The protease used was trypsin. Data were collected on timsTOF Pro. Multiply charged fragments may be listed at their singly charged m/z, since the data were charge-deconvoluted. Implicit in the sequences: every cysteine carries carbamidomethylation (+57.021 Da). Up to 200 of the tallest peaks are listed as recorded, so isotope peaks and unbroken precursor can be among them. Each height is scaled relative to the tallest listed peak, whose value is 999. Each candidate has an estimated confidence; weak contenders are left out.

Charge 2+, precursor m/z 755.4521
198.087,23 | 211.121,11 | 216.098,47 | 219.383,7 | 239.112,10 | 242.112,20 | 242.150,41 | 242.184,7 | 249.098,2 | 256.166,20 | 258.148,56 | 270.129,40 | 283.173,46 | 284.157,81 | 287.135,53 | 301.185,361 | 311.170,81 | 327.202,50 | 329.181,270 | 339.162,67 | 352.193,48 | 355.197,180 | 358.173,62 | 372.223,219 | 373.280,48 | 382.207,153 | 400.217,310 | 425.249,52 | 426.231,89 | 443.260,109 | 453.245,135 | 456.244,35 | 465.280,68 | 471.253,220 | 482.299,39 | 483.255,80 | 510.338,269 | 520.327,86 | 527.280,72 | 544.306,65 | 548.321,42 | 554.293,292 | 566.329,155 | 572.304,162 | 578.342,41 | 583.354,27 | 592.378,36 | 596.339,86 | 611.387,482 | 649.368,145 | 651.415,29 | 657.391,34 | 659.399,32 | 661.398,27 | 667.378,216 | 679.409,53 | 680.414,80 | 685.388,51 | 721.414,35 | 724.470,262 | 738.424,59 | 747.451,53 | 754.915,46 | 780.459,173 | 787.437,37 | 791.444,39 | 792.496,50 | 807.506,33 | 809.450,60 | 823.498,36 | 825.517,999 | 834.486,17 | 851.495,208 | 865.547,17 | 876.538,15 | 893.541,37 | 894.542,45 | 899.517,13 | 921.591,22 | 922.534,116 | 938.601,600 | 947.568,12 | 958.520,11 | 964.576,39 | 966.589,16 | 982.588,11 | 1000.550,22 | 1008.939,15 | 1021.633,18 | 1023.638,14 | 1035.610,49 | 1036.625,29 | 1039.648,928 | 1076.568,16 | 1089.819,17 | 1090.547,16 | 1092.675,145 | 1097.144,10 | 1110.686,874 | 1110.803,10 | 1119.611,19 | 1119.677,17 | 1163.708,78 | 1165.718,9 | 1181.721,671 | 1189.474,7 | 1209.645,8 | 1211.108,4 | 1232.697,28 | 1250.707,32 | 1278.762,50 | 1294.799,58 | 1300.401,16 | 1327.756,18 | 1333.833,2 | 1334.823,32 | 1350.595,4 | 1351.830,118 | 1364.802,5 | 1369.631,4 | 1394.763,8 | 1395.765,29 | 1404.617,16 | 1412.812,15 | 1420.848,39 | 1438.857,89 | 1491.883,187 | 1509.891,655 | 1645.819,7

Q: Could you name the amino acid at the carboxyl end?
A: K (lysine).

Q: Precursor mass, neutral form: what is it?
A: Taking the proton mass 1.00728 off the m/z and then multiplying by 2 gives 1508.890 Da.

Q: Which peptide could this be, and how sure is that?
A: ASGLAATITITHLLK
Confidence: 99%
Other candidates: none

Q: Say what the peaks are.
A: 373.28 -> y3, 510.34 -> y4, 611.39 -> y5, 724.47 -> y6, 825.52 -> y7, 938.60 -> y8, 1039.65 -> y9, 520.33 -> y9^2+, 1110.69 -> y10, 1181.72 -> y11, 1294.80 -> y12, 1351.83 -> y13, 1438.86 -> y14, 216.10 -> b3, 329.18 -> b4, 400.22 -> b5, 471.25 -> b6, 572.30 -> b7, 685.39 -> b8, 899.52 -> b10, 1250.71 -> b13, 242.18 -> y2-H2O, 807.51 -> y7-H2O, 1021.63 -> y9-H2O, 1092.68 -> y10-H2O, 1163.71 -> y11-H2O, 1420.85 -> y14-H2O, 198.09 -> b3-H2O, 311.17 -> b4-H2O, 382.21 -> b5-H2O, 453.25 -> b6-H2O, 554.29 -> b7-H2O, 667.38 -> b8-H2O, 1119.61 -> b12-H2O, 1232.70 -> b13-H2O, 301.19 -> a4, 372.22 -> a5, 443.26 -> a6, 544.31 -> a7, 657.39 -> a8, 1509.89 -> prec, 239.11 -> internal-TH, 242.15 -> internal-GLA, 256.17 -> internal-LAA, 465.28 -> internal-ITHL

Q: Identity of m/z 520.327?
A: The ion y9^2+ gives the peak at m/z 520.327; it corresponds to the last 9 residues (TITITHLLK), charge 2+.

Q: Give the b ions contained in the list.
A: b3, b4, b5, b6, b7, b8, b10 and b13.

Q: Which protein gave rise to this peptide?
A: Cystathionine gamma-lyase (Cth, Q8VCN5), residues 87 to 101.

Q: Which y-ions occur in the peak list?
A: y3, y4, y5, y6, y7, y8, y9, y10, y11, y12, y13 and y14.